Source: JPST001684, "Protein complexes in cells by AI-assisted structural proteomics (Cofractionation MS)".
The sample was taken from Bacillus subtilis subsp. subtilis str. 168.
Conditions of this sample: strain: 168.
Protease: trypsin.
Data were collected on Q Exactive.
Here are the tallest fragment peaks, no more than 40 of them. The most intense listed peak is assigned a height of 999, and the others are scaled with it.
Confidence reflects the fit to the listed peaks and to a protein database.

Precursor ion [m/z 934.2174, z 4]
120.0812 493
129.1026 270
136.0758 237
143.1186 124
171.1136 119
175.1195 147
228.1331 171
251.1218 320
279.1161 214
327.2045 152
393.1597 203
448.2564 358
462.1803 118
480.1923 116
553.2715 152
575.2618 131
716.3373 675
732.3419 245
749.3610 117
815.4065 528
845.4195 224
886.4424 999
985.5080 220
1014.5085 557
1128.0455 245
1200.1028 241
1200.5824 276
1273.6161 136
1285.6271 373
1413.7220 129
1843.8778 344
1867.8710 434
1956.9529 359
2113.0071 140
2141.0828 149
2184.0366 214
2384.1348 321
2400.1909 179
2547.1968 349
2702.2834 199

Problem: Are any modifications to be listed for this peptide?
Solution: Yes, oxidation on M13.

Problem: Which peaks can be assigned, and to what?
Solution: 886.4424 (y7); 716.3373 (y5); 1014.5085 (y18^2+); 815.4065 (y6); 120.0812 (immonium F); 1285.6271 (y11); 1956.9529 (y17); 1843.8778 (y16); 251.1218 (a2); 1128.0455 (y20^2+); 732.3419 (b7-NH3); 1200.1028 (y22^2+); 136.0758 (immonium Y); 845.4195 (b8-NH3); 985.5080 (y8); 279.1161 (b2); 393.1597 (b3); 2702.2834 (y25); 228.1331 (internal NI); 553.2715 (y4); 327.2045 (internal GVIG); 2141.0828 (y19); 175.1195 (y1); 1273.6161 (y23^2+); 575.2618 (b5-H2O); 1413.7220 (y12); 143.1186 (internal IG-CO); 171.1136 (internal IG); 462.1803 (b4-H2O); 749.3610 (b7); 480.1923 (b4)

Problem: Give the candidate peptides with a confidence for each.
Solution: MFNSIGVIGLGVM(ox)GSNIALNMANKGENVAVYNYTR [almost certain]

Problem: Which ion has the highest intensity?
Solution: m/z 886.4424: y7, the last 7 residues (AVYNYTR), charge 1+.